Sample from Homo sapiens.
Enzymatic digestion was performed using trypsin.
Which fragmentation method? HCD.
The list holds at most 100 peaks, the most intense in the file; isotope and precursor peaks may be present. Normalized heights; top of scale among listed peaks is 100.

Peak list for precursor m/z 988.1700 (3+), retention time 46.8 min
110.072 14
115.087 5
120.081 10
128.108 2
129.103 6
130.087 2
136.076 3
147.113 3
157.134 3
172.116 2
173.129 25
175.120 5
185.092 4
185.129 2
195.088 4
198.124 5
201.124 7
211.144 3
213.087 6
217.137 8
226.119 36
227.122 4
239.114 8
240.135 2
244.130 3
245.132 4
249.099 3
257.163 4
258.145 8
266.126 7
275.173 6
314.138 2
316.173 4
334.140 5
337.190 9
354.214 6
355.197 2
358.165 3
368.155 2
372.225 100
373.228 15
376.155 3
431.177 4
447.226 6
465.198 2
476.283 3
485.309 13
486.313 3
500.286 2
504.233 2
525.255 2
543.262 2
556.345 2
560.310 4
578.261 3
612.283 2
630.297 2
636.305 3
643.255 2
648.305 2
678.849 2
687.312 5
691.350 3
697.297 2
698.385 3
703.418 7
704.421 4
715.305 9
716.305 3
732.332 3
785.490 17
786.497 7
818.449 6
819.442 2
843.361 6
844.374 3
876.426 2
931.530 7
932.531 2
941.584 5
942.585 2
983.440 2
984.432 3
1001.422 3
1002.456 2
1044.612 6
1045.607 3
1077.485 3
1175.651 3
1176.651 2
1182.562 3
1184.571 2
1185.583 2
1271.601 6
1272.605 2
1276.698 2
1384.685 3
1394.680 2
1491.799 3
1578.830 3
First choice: SIDDFHQGTKAALSGGTTMIIDFAIPQK
Posterior probability: 99%
Mods: none
Chemical formula: C131H208N34O42S
Intensity explained: 70%
Bond coverage: 18 of 27
Source protein: Dihydropyrimidinase (DPYS, Q14117)
Location: 79-106
Neutral mass: 2961.488 Da
Peak annotations:
ion	m/z
imm H	110.072
imm F	120.081
y1-H2O	129.103
y1-NH3	130.087
y1	147.113
internal-AL-CO	157.134
a2	173.129
internal-AL	185.129
internal-PQ-CO	198.124
b2	201.124
internal-IP	211.144
internal-MI-CO	217.137
internal-PQ	226.119
internal-PQ isotope	227.122
internal-MI	245.132
y2-H2O	257.163
y2-NH3	258.145
internal-HQ	266.126
y2	275.173
internal-DFA	334.140
y3-H2O	354.214
y3-NH3	355.197
y3	372.225
y3 isotope	373.228
b4	431.177
internal-TTMI	447.226
y4	485.309
y4 isotope	486.313
y5	556.345
b12++	636.305
a6	687.312
b6-H2O	697.297
y6	703.418
y6 isotope	704.421
b6	715.305
b6 isotope	716.305
y7	818.449
b7	843.361
y8	931.530
y8 isotope	932.531
y9	1044.612
y9 isotope	1045.607
y10	1175.651
y10 isotope	1176.651
b11-H2O	1182.562
b12	1271.601
b12 isotope	1272.605
y11	1276.698
b13	1384.685
y14	1491.799
y15	1578.830